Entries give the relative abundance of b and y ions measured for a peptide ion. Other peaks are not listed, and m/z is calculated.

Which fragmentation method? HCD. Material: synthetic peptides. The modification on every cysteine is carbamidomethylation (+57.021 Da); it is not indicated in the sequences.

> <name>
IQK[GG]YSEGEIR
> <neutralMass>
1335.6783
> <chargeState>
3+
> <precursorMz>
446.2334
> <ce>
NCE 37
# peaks
175.119/48 [y1]
242.150/15 [b2]
288.203/83 [y2]
417.246/11 [y3]
432.217/5 [b6(2+)]
474.267/100 [y4]
484.288/6 [b3]
548.275/2 [y8(2+)]
603.310/57 [y5]
690.342/92 [y6]
853.405/60 [y7]

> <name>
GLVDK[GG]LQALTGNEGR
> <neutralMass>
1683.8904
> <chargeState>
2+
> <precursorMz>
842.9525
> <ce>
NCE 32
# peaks
171.113/12 [b2]
175.119/4 [y1]
232.140/13 [y2]
270.181/7 [b3]
361.183/6 [y3]
385.208/4 [b4]
475.226/4 [y4]
532.247/28 [y5]
627.346/16 [b5]
633.295/53 [y6]
650.852/8 [y11(2+)]
708.365/6 [y12(2+)]
740.430/16 [b6]
746.379/43 [y7]
757.900/5 [y13(2+)]
814.442/2 [y14(2+)]
817.416/80 [y8]
868.489/6 [b7]
939.526/6 [b8]
945.475/100 [y9]
1052.610/5 [b9]
1058.559/71 [y10]
1153.658/2 [b10]
1300.697/11 [y11]
1415.724/22 [y12]
1514.792/3 [y13]

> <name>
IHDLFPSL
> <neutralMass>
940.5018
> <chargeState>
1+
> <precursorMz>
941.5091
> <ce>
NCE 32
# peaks
219.134/2 [y2]
251.150/38 [b2]
316.187/23 [y3]
366.177/100 [b3]
463.255/11 [y4]
479.261/58 [b4]
626.330/54 [b5]
723.382/2 [b6]
810.414/2 [b7]
828.425/3 [y7]

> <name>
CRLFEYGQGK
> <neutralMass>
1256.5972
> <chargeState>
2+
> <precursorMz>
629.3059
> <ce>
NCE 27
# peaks
147.113/32 [y1]
204.134/100 [y2]
317.139/13 [b2]
332.193/15 [y3]
353.671/2 [b5(2+)]
389.214/41 [y4]
430.223/9 [b3]
435.202/5 [b6(2+)]
463.713/10 [b7(2+)]
549.291/10 [y9(2+)]
552.278/52 [y5]
556.253/9 [b9(2+)]
577.292/20 [b4]
681.320/15 [y6]
706.334/93 [b5]
828.389/10 [y7]
869.397/54 [b6]
926.419/48 [b7]
941.473/18 [y8]
1054.477/95 [b8]
1111.499/36 [b9]

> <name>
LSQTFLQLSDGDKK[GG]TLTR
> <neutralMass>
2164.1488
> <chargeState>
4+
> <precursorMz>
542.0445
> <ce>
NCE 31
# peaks
175.119/3 [y1]
201.123/6 [b2]
276.167/3 [y2]
329.182/3 [b3]
389.251/2 [y3]
412.218/6 [y10(3+)]
430.230/6 [b4]
430.769/6 [y6(2+)]
449.912/1 [y11(3+)]
488.283/4 [y7(2+)]
490.298/9 [y4]
516.793/30 [y8(2+)]
559.293/15 [b14(3+)]
574.307/28 [y9(2+)]
577.298/14 [b5]
617.823/100 [y10(2+)]
674.365/68 [y11(2+)]
690.382/6 [b6]
732.436/7 [y5]
738.394/15 [y12(2+)]
794.936/7 [y13(2+)]
818.441/5 [b7]
860.531/2 [y6]
868.471/4 [y14(2+)]
918.994/4 [y15(2+)]
1032.580/2 [y8]
1234.639/1 [y10]

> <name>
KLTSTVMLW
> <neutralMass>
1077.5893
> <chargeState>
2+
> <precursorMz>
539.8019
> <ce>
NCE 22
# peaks
205.097/70 [y1]
318.181/24 [y2]
343.234/2 [b3]
381.215/5 [b7(2+)]
437.757/6 [b8(2+)]
449.222/5 [y3]
531.314/3 [b5]
630.382/13 [b6]
761.423/45 [b7]
874.507/100 [b8]

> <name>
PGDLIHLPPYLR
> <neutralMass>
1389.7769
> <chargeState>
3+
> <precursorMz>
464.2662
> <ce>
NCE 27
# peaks
175.119/3 [y1]
270.108/6 [b3]
274.663/4 [y4(2+)]
288.203/2 [y2]
317.171/72 [b6(2+)]
323.190/67 [y5(2+)]
373.713/16 [b7(2+)]
379.732/1 [y6(2+)]
383.193/12 [b4]
422.240/2 [b8(2+)]
448.261/3 [y7(2+)]
451.266/2 [y3]
496.277/17 [b5]
548.319/24 [y4]
618.859/2 [y10(2+)]
633.336/34 [b6]
645.372/100 [y5]
647.369/14 [y11(2+)]
746.420/10 [b7]
758.456/9 [y6]
895.515/3 [y7]

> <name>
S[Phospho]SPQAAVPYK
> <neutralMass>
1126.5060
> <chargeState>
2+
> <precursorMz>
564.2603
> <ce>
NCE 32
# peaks
147.113/20 [y1]
255.038/5 [b2]
310.176/14 [y2]
407.229/100 [y3]
437.245/22 [y8(2+)]
506.297/4 [y4]
577.334/18 [y5]
648.372/38 [y6]
776.430/27 [y7]
873.483/6 [y8]

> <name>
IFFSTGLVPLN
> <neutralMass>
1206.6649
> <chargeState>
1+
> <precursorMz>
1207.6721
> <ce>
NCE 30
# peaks
246.145/9 [y2]
261.160/41 [b2]
343.198/100 [y3]
408.228/18 [b3]
442.266/29 [y4]
653.329/72 [b6]
766.413/33 [b7]
865.482/16 [b8]

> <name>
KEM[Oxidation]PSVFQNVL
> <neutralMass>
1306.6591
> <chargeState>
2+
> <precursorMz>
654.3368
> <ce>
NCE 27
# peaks
132.102/6 [y1]
231.170/16 [y2]
258.145/2 [b2]
345.213/5 [y3]
405.180/41 [b3]
418.205/14 [b7(2+)]
473.272/2 [y4]
482.234/28 [b8(2+)]
502.233/1 [b4]
539.255/100 [b9(2+)]
588.790/90 [b10(2+)]
620.340/4 [y5]
688.333/77 [b6]
835.402/44 [b7]
903.493/7 [y8]
963.460/45 [b8]
1077.503/79 [b9]
1176.572/7 [b10]